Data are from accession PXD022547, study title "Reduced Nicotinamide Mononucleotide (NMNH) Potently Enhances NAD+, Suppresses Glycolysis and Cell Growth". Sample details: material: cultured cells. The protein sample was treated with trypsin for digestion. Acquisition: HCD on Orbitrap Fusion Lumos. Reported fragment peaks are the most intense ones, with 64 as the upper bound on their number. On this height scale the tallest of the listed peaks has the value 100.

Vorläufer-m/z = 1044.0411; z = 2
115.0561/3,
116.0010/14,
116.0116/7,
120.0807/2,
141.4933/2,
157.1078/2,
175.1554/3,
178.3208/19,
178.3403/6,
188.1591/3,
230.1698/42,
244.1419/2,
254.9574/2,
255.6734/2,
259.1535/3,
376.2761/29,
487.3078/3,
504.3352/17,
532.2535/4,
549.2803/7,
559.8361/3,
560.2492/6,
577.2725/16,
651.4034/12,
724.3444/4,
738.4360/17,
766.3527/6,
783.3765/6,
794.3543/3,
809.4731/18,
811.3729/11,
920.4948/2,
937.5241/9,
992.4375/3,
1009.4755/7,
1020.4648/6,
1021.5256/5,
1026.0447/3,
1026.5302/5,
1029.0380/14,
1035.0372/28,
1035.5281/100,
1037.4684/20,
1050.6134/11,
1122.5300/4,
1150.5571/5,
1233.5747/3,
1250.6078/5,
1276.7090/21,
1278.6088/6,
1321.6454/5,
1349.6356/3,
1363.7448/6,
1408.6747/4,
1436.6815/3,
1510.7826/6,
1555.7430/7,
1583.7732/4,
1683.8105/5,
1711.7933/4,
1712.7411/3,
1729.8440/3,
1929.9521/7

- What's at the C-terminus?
  K = lysine.

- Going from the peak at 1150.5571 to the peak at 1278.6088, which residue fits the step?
  A difference of 128.0517 is observed; it matches glutamine (Q), residue mass 128.0586.

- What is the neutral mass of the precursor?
  The expression (m/z − 1.00728) × 2 evaluates to 2086.068 Da.

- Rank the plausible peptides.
  RFGSEFSPELQASFQK[+229.1629] (99%)

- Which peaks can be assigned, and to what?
  1035.53: p-17^2+ | 230.17: tag ion | 376.28: y(1) | 1035.04: p-18^2+ | 1276.71: y(9) | 1037.47: b(9) | 809.47: y(5) | 738.44: y(4) | 504.34: y(2) | 577.27: b(5) | 651.40: y(3) | 1050.61: y(7) | 811.37: b(7) | 937.52: y(6) | 1009.48: a(9) | 549.28: a(5) | 783.38: b(14)-18^2+ | 1363.74: y(10) | 560.25: b(5)-17 | 1278.61: b(11) | 1321.65: a(12) | 1150.56: b(10) | 1683.81: a(15) | 1711.79: b(15) | 724.34: b(6) | 1436.68: b(13) | 1349.64: b(12) | 794.35: b(7)-17 | 487.31: y(2)-17 | 120.08: immonium F | 920.49: y(6)-17